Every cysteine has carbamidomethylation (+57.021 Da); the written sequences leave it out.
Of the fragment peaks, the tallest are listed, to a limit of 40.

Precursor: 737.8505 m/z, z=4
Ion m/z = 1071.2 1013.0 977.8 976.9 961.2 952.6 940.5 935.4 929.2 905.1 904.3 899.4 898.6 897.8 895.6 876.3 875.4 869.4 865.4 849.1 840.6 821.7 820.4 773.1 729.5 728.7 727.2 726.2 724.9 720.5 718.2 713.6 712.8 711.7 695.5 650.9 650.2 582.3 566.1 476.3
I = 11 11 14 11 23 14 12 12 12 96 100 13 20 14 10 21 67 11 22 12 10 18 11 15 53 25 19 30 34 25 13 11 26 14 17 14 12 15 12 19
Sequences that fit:
* THSYGSPTFCDHCGSLLYGLLHQGLK | very likely, 90%
Formula: C130H194N36O39S2; Calculated mass: 2947.3745 Da; Precursor mass error: -0.6 ppm; Intensity explained: 28%; Measured neutral mass: 2947.373 Da; Residues the ladder does not order: T1-S3, Y4-L17, H22-K26
Ion assignments: 582.3 = y5+; 695.5 = y6+; 865.4 = y8+; 875.4 = y23+++; 904.3 = b16++ or y24+++; 961.2 = b17++; 1071.2 = b19++

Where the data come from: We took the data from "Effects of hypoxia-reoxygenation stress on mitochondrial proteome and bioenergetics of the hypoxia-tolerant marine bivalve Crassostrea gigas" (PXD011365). Organism: Magallana gigas. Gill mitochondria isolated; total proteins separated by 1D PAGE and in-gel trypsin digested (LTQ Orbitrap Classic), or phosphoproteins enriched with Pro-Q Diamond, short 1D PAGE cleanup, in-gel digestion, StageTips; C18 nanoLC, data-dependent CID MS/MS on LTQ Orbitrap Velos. Experimental condition: material: gill mitochondria; extract: phosphoprotein-enriched mitochondrial proteins. The enzyme used for digestion was trypsin. Fragments were measured at unit resolution, so match them within 0.5 m/z.